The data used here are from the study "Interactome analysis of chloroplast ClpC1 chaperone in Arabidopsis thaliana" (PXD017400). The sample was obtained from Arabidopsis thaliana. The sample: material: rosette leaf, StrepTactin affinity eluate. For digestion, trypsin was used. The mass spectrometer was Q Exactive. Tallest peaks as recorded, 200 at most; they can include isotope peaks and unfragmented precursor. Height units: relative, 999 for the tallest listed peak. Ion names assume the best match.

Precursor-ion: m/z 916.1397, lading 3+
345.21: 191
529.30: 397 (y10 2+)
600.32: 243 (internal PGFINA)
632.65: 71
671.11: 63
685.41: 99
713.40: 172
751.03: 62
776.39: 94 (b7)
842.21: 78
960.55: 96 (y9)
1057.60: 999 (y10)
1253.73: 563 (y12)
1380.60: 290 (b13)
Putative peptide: IASEFDLSSGDEELPVPGFINAIPTK
Estimated probability: 0.60
Alternatives: something unlisted (prob. 0.40)
Observed mass: 2745.397 Da